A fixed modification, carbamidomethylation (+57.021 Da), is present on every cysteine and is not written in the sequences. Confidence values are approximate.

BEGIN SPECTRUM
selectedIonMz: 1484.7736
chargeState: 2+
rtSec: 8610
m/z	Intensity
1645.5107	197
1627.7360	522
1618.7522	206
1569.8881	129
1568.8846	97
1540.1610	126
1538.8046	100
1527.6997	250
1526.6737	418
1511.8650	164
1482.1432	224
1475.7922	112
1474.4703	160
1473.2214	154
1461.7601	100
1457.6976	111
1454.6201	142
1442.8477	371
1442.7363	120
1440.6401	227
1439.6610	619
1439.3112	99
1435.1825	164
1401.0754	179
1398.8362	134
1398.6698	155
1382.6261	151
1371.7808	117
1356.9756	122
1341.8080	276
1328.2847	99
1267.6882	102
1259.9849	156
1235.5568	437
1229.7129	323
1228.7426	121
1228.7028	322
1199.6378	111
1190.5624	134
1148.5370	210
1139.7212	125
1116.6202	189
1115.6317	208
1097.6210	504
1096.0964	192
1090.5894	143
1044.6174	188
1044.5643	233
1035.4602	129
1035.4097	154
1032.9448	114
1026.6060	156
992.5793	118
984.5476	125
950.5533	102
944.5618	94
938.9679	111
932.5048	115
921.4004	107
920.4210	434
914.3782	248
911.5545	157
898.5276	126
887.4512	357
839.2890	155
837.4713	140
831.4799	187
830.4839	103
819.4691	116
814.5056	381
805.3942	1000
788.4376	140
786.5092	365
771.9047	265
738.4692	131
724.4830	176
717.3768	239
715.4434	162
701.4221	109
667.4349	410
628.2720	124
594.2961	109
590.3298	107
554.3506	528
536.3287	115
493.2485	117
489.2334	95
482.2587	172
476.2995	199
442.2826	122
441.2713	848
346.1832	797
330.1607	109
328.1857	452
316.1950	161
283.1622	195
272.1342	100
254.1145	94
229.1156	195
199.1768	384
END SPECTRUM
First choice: DLVLLLFETALLTSGFSLDDPNTFGNR
Estimated probability: 0.99
Chemical formula: C135H210N32O43 | Calculated mass: 2967.5230 Da | Intensity explained: 52% | Backbone bonds with an ion: 21 of 26 | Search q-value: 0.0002 | From protein: Heat shock cognate protein 80 (L484_020213, W9RXY8)
Assignments: b2 at 229.1156, y2-NH3 at 272.1342, b3 at 328.1857, y3 at 346.1832, b4 at 441.2713, y4 at 493.2485, b5 at 554.3506, y5 at 594.2961, b6 at 667.4349, a7 at 786.5092, y7 at 805.3942, b7 at 814.5056, y8 at 920.4210, b9-H2O at 1026.6060, y9 at 1035.4602, b9 at 1044.6174, b10-H2O at 1097.6210, b10 at 1115.6317, y10 at 1148.5370, b11 at 1228.7028, b11 13C at 1229.7129, y11 at 1235.5568, b12 at 1341.8080, y12 at 1382.6261, y13 at 1439.6610, b13 at 1442.8477, precursor-H2O 2+ at 1475.7922, b14-H2O at 1511.8650, y14 at 1526.6737, b15-H2O at 1568.8846, b15-H2O 13C at 1569.8881, y15 at 1627.7360

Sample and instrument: The biological source of the sample is Morus alba. Sample conditions: material: suspension culture cells; extract: total protein, phenol extraction, tryptic digest; time: 72 h. Protease: trypsin. Note that the data were acquired on 6550 iFunnel Q-TOF LC/MS with CID fragmentation.